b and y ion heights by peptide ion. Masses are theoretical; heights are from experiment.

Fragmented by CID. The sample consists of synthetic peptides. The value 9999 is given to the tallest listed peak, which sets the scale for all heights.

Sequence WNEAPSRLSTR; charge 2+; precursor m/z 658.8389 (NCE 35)
276.167,300(y2) 301.130,900(b2) 363.199,400(y3) 408.738,700(y7++) 421.201,200(b7++) 430.172,900(b3) 444.257,9999(y8++) 476.283,1200(y4) 477.743,200(b8++) 501.209,300(b4)
508.778,1000(y9++) 565.799,800(y10++) 571.783,400(b10++) 598.262,100(b5) 632.384,600(y5) 685.294,100(b6) 816.469,700(y7) 841.395,500(b7) 887.506,300(y8) 954.479,200(b8)
1016.548,100(y9) 1041.511,300(b9) 1142.559,1100(b10)

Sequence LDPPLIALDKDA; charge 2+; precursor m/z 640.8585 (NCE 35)
526.803,9999(y10++) 561.288,100(y5) 596.335,200(b11++) 632.325,200(y6) 649.392,200(b6) 720.429,100(b7) 955.546,200(y9) 1052.599,500(y10)

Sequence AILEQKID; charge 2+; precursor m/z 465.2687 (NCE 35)
134.045,300(y1) 185.128,3401(b2) 247.129,500(y2) 298.213,1500(b3) 342.208,700(b6++) 373.208,7997(y6++) 375.224,800(y3) 398.750,2700(b7++) 427.255,1100(b4) 429.750,400(y7++)
503.282,2099(y4) 555.314,600(b5) 632.325,4099(y5) 683.409,2099(b6) 745.409,9999(y6) 796.493,3601(b7)

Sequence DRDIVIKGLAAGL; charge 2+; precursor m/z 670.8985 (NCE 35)
260.160,400(y3) 272.135,300(b2) 315.203,200(y7++) 331.198,400(y4) 387.162,1300(b3) 420.751,100(b7++) 444.282,300(y5) 449.261,400(b8++) 477.821,200(y10++) 500.246,1500(b4)
501.303,1000(y6) 505.803,700(b9++) 535.334,400(y11++) 541.322,1100(b10++) 576.840,1200(b11++) 599.315,4899(b5) 605.351,4799(b12++) 613.385,9999(y12++) 629.398,2500(y7) 712.399,8900(b6)
742.482,1100(y8) 840.494,4799(b7) 841.551,2400(y9) 897.515,700(b8) 954.635,1000(y10) 1010.599,1800(b9) 1069.662,400(y11) 1081.636,700(b10) 1209.695,200(b12)

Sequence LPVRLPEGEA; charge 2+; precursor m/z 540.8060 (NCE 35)
211.144,500(b2) 276.119,200(y3) 310.213,200(b3) 403.250,500(b7++) 405.162,100(y4) 431.761,300(b8++) 435.738,200(y8++) 466.314,1999(b4) 484.264,7900(y9++) 496.282,9999(b9++)
502.214,2300(y5) 579.398,2400(b5) 615.298,700(y6) 676.450,300(b6) 771.400,900(y7) 805.493,1400(b7) 862.515,800(b8) 870.468,1200(y8) 967.521,600(y9) 991.557,200(b9)

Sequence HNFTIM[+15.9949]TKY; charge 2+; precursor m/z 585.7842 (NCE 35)
182.081,666(y1) 252.109,7001(b2) 310.176,1999(y2) 399.178,2333(b3) 411.224,1999(y3) 431.200,666(b7++) 495.247,2333(b8++) 500.225,1666(b4) 558.259,3332(y4) 613.309,5000(b5)
671.343,1666(y5) 760.345,9667(b6) 772.391,3332(y6) 861.392,8334(b7) 919.459,9999(y7) 989.487,1666(b8) 1033.502,8334(y8)

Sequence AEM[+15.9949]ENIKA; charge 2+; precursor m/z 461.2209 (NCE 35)
201.087,3501(b2) 218.150,3798(y2) 223.142,200(y4++) 331.234,1200(y3) 348.122,900(b3) 361.181,3401(y6++) 416.697,2700(b7++) 425.702,1899(y7++) 445.277,1200(y4) 477.165,500(b4)
574.320,3200(y5) 591.208,800(b5) 704.292,8700(b6) 721.355,9999(y6) 832.387,200(b7) 850.398,200(y7)

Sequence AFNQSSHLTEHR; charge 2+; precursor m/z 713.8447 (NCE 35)
219.113,566(b2) 312.178,5473(y2) 333.156,1132(b3) 440.225,1887(y7++) 441.220,2264(y3) 443.214,377(b8++) 461.214,377(b4) 483.741,566(y8++) 493.738,755(b9++) 542.268,8490(y4)
548.246,1698(b5) 604.792,8114(y10++) 626.789,1510(b11++) 635.278,1510(b6) 655.352,4340(y5) 678.326,3962(y11++) 772.337,2829(b7) 792.411,4150(y6) 879.443,5849(y7) 885.421,5092(b8)
966.475,9999(y8) 986.469,2452(b9) 1094.534,755(y9) 1115.512,7734(b10) 1208.577,377(y10) 1252.571,3208(b11)

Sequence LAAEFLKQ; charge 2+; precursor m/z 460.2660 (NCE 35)
147.076,1700(y1) 185.128,3300(b2) 256.166,900(b3) 275.171,1999(y2) 368.205,1100(y6++) 385.208,1400(b4) 387.231,200(b7++) 388.255,1700(y3) 403.724,200(y7++) 532.277,1200(b5)
535.324,3501(y4) 645.361,3401(b6) 664.366,2099(y5) 735.404,9999(y6) 773.456,3701(b7) 806.441,1200(y7)

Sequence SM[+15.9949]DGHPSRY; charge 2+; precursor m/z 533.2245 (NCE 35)
235.075,600(b2) 321.121,100(b6++) 330.167,200(y5++) 338.182,1100(y2) 350.102,600(b3) 358.677,1200(y6++) 407.123,200(b4) 416.191,700(y7++) 425.214,600(y3) 442.688,1999(b8++)
489.709,500(y8++) 522.267,9999(y4) 544.182,2700(b5) 641.235,200(b6) 659.326,800(y5) 716.347,1500(y6) 728.267,500(b7) 831.374,1700(y7)

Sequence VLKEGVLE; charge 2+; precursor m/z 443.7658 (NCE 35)
148.060,1100(y1) 213.160,2600(b2) 261.145,1500(y2) 341.255,200(b3) 370.239,300(b7++) 394.232,100(y7++) 417.234,200(y4) 470.297,200(b4) 527.319,500(b5) 546.277,600(y5)
626.387,1600(b6) 674.372,9999(y6) 739.471,2800(b7) 787.456,1300(y7)